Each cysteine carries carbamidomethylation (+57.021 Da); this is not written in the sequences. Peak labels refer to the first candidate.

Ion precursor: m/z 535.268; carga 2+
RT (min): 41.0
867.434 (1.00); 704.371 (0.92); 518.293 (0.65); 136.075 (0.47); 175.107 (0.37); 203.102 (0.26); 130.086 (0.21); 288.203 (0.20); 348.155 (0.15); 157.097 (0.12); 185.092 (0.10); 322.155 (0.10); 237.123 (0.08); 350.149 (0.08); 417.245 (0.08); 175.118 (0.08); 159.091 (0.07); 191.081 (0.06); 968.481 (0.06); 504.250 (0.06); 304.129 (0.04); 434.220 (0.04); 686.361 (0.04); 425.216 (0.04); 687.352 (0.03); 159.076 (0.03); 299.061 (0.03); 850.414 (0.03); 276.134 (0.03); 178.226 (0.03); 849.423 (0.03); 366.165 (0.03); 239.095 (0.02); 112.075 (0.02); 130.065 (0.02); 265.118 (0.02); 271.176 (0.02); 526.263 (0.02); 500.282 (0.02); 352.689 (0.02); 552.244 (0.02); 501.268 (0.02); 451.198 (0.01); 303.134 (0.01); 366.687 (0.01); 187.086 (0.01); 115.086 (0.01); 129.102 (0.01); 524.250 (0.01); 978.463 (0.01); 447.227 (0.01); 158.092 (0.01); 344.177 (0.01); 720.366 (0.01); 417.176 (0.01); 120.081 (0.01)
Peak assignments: 136.075 -> immonium Y; 158.092 -> y1-NH3; 159.091 -> immonium W; 175.107 -> a2; 175.118 -> y1; 185.092 -> b2-H2O; 203.102 -> b2; 237.123 -> internal TY-CO; 265.118 -> internal TY; 271.176 -> y2-NH3; 288.203 -> y2; 322.155 -> internal YW-CO; 344.177 -> y5-NH3++; 348.155 -> b3-H2O; 350.149 -> internal YW; 352.689 -> y5++; 366.165 -> b3; 417.176 -> internal WTE; 417.245 -> y3; 425.216 -> y6-H2O++; 434.220 -> y6++; 451.198 -> internal TYW; 500.282 -> y4-H2O; 501.268 -> y4-NH3; 518.293 -> y4; 524.250 -> a4; 526.263 -> precursor-H2O++; 552.244 -> b4; 686.361 -> y5-H2O; 687.352 -> y5-NH3; 704.371 -> y5; 849.423 -> y6-H2O; 850.414 -> y6-NH3; 867.434 -> y6; 968.481 -> y7
What it could be:
1. TTYWTEIR (almost certain, 99%)
PTMs: none; Theoretical neutral mass: 1068.5240 Da; Bond coverage: 7 of 7; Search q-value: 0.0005; Precursor neutral mass: 1068.521 Da; Order not shown by the fragments: none

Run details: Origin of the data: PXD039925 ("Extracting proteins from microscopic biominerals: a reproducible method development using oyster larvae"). Taxonomy: Magallana hongkongensis. Conditions of this sample: material: larval shell; time: larva. The digest was prepared with trypsin. Fragmentation was carried out by HCD, with Orbitrap Fusion Lumos as the instrument.